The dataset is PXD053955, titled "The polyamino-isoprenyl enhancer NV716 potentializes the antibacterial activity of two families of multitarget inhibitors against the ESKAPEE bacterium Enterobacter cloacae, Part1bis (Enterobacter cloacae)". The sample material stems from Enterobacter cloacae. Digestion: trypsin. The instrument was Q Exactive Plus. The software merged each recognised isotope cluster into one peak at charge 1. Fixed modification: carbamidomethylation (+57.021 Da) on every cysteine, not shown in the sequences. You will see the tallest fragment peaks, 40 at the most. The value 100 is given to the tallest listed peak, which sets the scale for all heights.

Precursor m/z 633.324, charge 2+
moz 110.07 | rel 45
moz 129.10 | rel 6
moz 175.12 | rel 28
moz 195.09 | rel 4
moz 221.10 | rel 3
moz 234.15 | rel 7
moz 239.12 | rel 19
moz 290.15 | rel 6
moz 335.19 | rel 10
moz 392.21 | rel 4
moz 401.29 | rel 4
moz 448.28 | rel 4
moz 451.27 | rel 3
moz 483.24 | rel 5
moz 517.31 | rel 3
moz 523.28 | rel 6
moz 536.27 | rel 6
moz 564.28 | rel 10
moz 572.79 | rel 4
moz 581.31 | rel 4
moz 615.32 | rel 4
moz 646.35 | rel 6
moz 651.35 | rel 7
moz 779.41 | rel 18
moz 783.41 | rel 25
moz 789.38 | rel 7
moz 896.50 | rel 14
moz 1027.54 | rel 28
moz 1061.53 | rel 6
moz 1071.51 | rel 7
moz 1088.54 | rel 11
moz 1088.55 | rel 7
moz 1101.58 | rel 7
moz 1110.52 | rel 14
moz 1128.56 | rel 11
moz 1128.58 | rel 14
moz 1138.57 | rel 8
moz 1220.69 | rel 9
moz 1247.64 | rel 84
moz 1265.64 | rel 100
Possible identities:
1. HTMIHEQITR, probability 0.99
PTMs: none
Molecular formula: C53H88N18O16S
Share of listed intensity explained: 52%
Backbone bonds with an ion: 7 of 9
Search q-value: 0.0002
Order not shown by the fragments: Q7-T9
Labelled peaks: 175.12 [y1], 517.31 [y4], 646.35 [y5], 783.41 [y6], 392.21 [y6^2+], 896.50 [y7], 1027.54 [y8], 1128.58 [y9], 239.12 [b2], 483.24 [b4], 221.10 [b2-H2O], 1265.64 [precursor], 110.07 [immonium H]